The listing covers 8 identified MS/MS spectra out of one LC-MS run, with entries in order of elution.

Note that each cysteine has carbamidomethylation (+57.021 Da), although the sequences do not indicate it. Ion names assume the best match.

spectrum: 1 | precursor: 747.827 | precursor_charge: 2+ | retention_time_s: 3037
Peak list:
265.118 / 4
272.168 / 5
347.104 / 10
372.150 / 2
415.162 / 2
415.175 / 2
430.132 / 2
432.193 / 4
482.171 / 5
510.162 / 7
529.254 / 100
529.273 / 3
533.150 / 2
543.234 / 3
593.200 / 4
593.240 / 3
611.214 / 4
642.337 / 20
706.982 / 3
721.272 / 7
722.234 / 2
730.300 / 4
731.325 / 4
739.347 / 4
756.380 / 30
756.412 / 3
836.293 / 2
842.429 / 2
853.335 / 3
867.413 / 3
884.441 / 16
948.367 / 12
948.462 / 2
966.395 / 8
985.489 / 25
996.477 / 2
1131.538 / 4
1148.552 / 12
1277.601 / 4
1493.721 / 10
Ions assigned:
272.17 y2
529.25 y4
642.34 y5
756.38 y6
884.44 y7
985.49 y8
1148.55 y9
1277.60 y10
347.10 b3
510.16 b4
611.21 b5
966.40 b8
415.18 y3-NH3
739.35 y6-NH3
867.41 y7-NH3
1131.54 y9-NH3
593.20 b5-H2O
721.27 b6-H2O
722.23 b6-NH3
836.29 b7-NH3
482.17 a4
265.12 internal YT
Candidate sequences:
#1 GCEYTQNIPCPR | very strong, 99%
Modified residues: only the fixed ones | Molecular formula: C61H95N19O21S2 | Calculated monoisotopic mass: 1493.6391 Da | Measured neutral mass: 1493.639 Da

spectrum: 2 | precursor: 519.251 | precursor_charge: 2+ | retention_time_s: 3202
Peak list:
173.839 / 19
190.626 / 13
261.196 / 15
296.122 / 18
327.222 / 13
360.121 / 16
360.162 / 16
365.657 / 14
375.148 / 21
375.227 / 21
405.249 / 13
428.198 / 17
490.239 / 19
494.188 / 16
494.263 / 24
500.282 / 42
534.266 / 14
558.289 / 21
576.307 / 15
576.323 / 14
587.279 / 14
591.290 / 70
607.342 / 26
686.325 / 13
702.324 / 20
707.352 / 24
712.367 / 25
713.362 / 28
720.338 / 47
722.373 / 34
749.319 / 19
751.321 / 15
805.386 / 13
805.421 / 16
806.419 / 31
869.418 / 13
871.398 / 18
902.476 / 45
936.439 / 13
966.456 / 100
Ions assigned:
494.26 y4
607.34 y5
722.37 y6
869.42 y7
966.46 y8
360.12 internal PM(+15.99)D
749.32 internal PM(+15.99)DLFE
Candidate sequences:
#1 APM(+15.99)DLFEAK | very strong, 99%
Modified residues: oxidation on M3 | Molecular formula: C46H72N10O15S | Calculated monoisotopic mass: 1036.4899 Da | Measured neutral mass: 1036.487 Da

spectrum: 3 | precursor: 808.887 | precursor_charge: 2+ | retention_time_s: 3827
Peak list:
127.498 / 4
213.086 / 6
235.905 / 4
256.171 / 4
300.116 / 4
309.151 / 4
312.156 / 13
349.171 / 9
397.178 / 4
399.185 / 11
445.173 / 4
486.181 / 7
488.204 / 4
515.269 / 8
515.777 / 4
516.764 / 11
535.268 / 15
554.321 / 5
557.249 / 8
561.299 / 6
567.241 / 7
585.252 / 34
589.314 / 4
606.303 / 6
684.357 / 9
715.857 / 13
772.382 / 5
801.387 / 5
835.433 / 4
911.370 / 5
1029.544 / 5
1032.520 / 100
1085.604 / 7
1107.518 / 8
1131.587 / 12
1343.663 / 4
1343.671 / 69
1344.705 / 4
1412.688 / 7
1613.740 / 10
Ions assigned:
349.17 y3
535.27 y5
606.30 y6
1032.52 y10
516.76 y10 2+
1131.59 y11
1343.67 y13
715.86 y14 2+
486.18 b5
585.25 b6
1412.69 y14-H2O
567.24 b6-H2O
213.09 internal PD
300.12 internal SPD
312.16 internal PDV
399.19 internal SPDV
Candidate sequences:
#1 DASPDVPTDIASVSDK | strong, 90%
Modified residues: none | Molecular formula: C67H109N17O29 | Calculated monoisotopic mass: 1615.7577 Da | Measured neutral mass: 1615.759 Da

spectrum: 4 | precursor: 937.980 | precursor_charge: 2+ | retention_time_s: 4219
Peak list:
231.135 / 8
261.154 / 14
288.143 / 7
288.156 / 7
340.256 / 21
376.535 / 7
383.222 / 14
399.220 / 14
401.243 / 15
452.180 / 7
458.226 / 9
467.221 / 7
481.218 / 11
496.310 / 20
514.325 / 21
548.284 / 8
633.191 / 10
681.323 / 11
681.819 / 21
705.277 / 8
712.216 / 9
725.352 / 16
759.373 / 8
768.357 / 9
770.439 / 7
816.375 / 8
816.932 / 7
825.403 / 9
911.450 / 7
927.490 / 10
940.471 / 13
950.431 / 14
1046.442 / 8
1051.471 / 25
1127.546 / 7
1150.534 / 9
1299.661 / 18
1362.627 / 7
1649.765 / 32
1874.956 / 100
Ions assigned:
261.15 y2
548.28 y4
950.43 y8
1051.47 y9
1150.53 y10
681.32 y12 2+
768.36 y14 2+
340.26 b3
514.33 b5
816.38 y15-NH3 2+
496.31 b5-H2O
1874.96 parent
288.16 internal ISS
401.24 internal LISS
Candidate sequences:
#1 ILISSPNVTSDEATWNK | strong, 90%
Modified residues: none | Molecular formula: C82H131N21O29 | Calculated monoisotopic mass: 1873.9422 Da | Measured neutral mass: 1873.945 Da

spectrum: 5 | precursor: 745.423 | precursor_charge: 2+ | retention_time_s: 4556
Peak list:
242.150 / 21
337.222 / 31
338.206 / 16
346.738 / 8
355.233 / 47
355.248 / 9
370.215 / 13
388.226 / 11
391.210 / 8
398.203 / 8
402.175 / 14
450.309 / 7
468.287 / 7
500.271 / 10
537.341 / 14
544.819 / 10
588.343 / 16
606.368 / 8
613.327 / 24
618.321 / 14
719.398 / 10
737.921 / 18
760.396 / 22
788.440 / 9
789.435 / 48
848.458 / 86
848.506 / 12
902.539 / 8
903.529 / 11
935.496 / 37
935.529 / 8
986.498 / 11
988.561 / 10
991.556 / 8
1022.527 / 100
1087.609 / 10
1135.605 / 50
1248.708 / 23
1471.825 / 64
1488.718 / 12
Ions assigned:
388.23 y3
588.34 y5
848.46 y7
935.50 y8
1022.53 y9
1135.61 y10
1248.71 y11
242.15 b2
355.23 b3
337.22 b3-H2O
338.21 b3-NH3
450.31 b4-H2O
537.34 b5-H2O
Candidate sequences:
#1 QIILSSPYSIVNR | very strong, 99%
Modified residues: none | Molecular formula: C67H112N18O20 | Calculated monoisotopic mass: 1488.8300 Da | Measured neutral mass: 1488.831 Da

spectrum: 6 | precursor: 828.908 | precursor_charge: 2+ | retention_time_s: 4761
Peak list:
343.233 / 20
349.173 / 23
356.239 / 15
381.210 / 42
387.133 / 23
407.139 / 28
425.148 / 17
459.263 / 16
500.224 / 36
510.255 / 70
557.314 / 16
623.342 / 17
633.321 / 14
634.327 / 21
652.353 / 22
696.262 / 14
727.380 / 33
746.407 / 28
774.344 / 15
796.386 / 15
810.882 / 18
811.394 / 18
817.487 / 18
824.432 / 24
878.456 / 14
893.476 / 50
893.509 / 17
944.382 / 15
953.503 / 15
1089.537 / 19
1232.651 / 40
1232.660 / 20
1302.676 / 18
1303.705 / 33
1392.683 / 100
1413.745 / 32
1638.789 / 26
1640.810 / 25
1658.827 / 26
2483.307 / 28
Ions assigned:
349.17 y3
633.32 y6
746.41 y7
893.48 y8
1232.65 y11
1392.68 y12
425.15 b3
407.14 b3-H2O
387.13 internal CPE
Candidate sequences:
#1 YTCPEIFLNAVSDK | strong, 90%
Modified residues: only the fixed ones | Molecular formula: C74H113N17O24S | Calculated monoisotopic mass: 1655.7865 Da | Measured neutral mass: 1655.801 Da

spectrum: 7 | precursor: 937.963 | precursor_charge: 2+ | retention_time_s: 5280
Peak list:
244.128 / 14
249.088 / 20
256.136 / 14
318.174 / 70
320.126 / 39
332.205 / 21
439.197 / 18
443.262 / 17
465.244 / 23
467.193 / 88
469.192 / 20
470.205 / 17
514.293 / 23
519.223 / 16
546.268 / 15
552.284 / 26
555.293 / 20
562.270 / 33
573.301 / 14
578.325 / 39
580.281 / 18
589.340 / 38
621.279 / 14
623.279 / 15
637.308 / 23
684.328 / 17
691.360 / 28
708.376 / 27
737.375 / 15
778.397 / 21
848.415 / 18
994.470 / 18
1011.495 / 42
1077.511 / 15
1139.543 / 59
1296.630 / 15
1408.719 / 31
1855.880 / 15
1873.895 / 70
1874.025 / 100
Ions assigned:
318.17 y3
465.24 y4
578.33 y5
1011.50 y9
1139.54 y10
1408.72 y13
778.40 y14 2+
249.09 b2
320.13 b3
467.19 b4
580.28 b5
637.31 b6
708.38 y6-NH3
994.47 y9-NH3
562.27 b5-H2O
573.30 b6-CH4SO
439.20 a4
552.28 a5
Candidate sequences:
#1 M(+15.99)TAFLGVQGNDFLFNGK | very strong, 99%
Modified residues: oxidation on M1 | Molecular formula: C85H127N21O25S | Calculated monoisotopic mass: 1873.9033 Da | Measured neutral mass: 1873.911 Da

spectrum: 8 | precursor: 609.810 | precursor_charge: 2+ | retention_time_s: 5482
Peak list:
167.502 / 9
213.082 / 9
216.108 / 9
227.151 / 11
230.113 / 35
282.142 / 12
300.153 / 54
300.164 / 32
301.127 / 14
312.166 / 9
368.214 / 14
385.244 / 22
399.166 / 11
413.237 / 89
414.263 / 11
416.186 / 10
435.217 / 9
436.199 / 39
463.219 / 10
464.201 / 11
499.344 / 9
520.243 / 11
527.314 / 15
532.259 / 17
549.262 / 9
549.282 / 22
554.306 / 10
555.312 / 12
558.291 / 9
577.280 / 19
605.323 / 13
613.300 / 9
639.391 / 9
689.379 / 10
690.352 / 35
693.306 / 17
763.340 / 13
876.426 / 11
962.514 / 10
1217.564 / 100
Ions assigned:
230.11 y2
416.19 y3
693.31 y6
300.15 b3
413.24 b4
689.38 b6
213.08 y2-NH3
399.17 y3-NH3
282.14 b3-H2O
385.24 a4
301.13 internal GGW
Candidate sequences:
#1 LGEIIYGGWPN | very strong, 99%
Modified residues: none | Molecular formula: C58H83N13O16 | Calculated monoisotopic mass: 1217.6081 Da | Measured neutral mass: 1217.605 Da

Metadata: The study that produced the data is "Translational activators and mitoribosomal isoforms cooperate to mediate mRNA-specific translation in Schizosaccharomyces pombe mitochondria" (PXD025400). Derived from Schizosaccharomyces pombe 927. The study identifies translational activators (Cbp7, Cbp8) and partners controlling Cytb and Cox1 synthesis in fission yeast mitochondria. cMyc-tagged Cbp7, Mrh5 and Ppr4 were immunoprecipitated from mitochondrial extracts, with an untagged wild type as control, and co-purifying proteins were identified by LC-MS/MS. The sample: material: mitochondria; extract: anti-cMyc immunoprecipitate. Enzyme: trypsin. Spectra were acquired on timsTOF Pro.